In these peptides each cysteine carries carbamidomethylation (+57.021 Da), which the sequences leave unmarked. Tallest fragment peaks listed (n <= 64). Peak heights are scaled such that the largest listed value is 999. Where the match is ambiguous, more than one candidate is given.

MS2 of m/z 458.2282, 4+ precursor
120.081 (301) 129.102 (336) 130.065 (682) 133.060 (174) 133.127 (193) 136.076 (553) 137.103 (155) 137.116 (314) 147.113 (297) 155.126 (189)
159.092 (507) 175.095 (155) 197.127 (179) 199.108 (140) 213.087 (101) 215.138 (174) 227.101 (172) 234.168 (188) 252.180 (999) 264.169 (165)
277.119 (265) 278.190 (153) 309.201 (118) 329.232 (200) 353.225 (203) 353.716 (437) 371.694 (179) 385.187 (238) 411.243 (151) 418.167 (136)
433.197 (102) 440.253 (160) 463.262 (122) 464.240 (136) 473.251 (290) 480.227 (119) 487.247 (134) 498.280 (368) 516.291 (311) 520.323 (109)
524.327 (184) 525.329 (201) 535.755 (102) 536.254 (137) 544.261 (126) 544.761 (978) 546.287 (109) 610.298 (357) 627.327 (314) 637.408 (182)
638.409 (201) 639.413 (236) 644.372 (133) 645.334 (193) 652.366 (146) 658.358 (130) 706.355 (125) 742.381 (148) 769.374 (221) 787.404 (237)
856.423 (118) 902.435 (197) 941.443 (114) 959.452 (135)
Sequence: R(+10.01)PK(+8.01)EEEWDPEYTPK(+8.01) - confident
Modified residues: a heavy SILAC label on R1, a heavy SILAC label on K3 and a heavy SILAC label on K14
Elemental formula: C63[13C]18H118N12[15N]8O27
Theoretical neutral mass: 1828.8842 Da
Precursor mass error: -0.3 ppm
Bonds covered: 10 of 13
Taxon: Homo sapiens
Residues whose order the peaks leave open: R1-P2, K3-E5
What each peak is: {"155.126": "y1", "252.180": "y2", "353.225": "y3", "516.291": "y4", "645.334": "y5", "742.381": "y6", "371.694": "y6++", "264.169": "b2", "658.358": "b5", "787.404": "b6", "487.247": "b7++", "544.761": "b8++", "137.116": "y1-H2O", "234.168": "y2-H2O", "498.280": "y4-H2O", "627.327": "y5-H2O", "535.755": "b8-H2O++", "536.254": "b8-NH3++", "136.076": "Y immonium", "159.092": "W immonium"}

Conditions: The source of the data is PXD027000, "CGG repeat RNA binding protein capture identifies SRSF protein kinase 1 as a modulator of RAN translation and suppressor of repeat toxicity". Sample organism: Homo sapiens. The study captures proteins bound to CGG repeat RNA inside cells to find regulators of repeat-associated non-AUG (RAN) translation in FXTAS. HEK293T cells were SILAC-labelled, with light cells expressing a PP7-tagged AUG-nLuc control RNA, medium cells a CGG100 repeat RNA and heavy cells a GGGGCC70 repeat RNA. Tagged RNAs were pulled down via FLAG-tagged PP7 coat protein under basal conditions or after thapsigargin-induced stress, in two independent experiments. Recorded for this sample: strain: HEK293T; material: cells; extract: FLAG pull-down of PP7-tagged RNA. The proteins were cleaved with trypsin. The peptide ions were fragmented by HCD; the mass spectrometer was Orbitrap Fusion.